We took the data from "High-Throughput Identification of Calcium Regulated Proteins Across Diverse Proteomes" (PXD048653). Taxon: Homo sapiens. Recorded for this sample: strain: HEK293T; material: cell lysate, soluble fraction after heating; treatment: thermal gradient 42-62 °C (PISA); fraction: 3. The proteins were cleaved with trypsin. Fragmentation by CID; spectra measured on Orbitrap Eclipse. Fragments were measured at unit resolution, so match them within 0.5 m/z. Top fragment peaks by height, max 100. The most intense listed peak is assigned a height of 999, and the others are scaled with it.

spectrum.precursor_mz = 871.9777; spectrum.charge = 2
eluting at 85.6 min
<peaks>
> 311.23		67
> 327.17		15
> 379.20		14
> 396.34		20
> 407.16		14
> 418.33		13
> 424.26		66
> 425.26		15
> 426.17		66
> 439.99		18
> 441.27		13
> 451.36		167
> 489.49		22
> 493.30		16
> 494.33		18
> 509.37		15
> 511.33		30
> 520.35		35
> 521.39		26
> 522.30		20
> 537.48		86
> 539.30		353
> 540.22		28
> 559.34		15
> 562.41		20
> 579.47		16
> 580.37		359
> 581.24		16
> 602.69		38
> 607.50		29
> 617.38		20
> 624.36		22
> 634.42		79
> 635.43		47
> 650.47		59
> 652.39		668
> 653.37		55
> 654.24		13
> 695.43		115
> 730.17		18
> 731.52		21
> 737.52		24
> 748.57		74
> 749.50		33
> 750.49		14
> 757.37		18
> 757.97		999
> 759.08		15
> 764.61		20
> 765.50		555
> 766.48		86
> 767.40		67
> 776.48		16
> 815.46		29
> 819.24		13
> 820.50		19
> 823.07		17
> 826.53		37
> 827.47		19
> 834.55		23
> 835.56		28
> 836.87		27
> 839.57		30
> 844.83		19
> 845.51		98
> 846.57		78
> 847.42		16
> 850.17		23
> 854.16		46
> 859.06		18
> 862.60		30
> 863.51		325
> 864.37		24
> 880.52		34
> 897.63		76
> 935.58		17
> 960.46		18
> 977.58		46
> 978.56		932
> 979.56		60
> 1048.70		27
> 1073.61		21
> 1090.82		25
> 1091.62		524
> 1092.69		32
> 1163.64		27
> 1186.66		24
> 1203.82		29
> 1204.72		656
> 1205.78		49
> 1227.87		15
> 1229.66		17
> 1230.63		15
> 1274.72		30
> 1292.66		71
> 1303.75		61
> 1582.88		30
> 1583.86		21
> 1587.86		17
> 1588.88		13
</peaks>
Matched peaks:
451.36,y1
511.33,a5
537.48,y7-H2O++
539.30,b5
540.22,b5 isotope
580.37,y2
581.24,y2 isotope
624.36,a6
634.42,b6-H2O
652.39,b6
653.37,b6 isotope
695.43,y3
737.52,a7
757.97,y11++
765.50,b7
766.48,y4
815.46,y12++
845.51,y5-H2O
862.60,b8-H2O
880.52,b8
977.58,b9
978.56,y6
979.56,y6 isotope
1048.70,b10
1073.61,y7-H2O
1091.62,y7
1092.69,y7 isotope
1163.64,b11
1186.66,y8-H2O
1204.72,y8
1205.78,y8 isotope
1274.72,b12-H2O
1292.66,b12
1303.75,y9
Shortlist:
* IDPNVLLDPADEK[TMTpro] 99%
Modified residues: a TMTpro tag on K13 | Elemental formula: C71[13C]7H128N16[15N]2O26 | Error: -0.8 ppm | Bond coverage: 11 of 12 | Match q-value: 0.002